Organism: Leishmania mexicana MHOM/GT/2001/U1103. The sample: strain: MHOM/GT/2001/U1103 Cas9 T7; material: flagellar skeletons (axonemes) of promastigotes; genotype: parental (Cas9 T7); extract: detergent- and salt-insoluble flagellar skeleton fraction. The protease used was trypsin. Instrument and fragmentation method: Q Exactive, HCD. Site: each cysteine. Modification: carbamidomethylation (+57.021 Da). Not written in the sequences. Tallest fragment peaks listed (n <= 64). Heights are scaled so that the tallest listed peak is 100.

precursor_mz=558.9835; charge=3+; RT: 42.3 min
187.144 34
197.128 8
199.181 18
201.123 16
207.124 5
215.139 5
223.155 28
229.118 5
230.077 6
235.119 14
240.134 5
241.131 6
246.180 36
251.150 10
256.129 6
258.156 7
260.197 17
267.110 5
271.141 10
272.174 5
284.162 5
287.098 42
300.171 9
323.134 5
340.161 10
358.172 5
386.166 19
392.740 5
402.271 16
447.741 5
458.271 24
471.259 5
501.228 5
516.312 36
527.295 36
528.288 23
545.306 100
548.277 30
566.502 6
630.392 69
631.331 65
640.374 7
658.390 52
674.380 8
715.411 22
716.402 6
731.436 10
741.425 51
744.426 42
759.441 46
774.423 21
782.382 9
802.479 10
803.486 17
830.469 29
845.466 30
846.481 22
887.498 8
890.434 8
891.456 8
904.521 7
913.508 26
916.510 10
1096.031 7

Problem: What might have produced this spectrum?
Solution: TRTVSLTATIDNGVVK, probability 0.99

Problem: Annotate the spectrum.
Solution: y2+ (246.18); y4+ (402.27); y5+ (516.31); y6+ (631.33); y7+ (744.43); y8+ (845.47); y9+ (916.51); b2+ (258.16); b4+ (458.27); b5+ (545.31); b6+ (658.39); b7+ (759.44); b8+ (830.47); b2-NH3+ (241.13); b5-H2O+ (527.30); b5-NH3+ (528.29); b6-H2O+ (640.37); b7-H2O+ (741.43); b9-H2O+ (913.51); a6+ (630.39); a7+ (731.44); a8+ (802.48); LT-CO internal (187.14); LT-H2O internal (197.13); TV internal (201.12); LT internal (215.14); ID internal (229.12); DN internal (230.08); NGV internal (271.14); DNG internal (287.10); DNGV internal (386.17)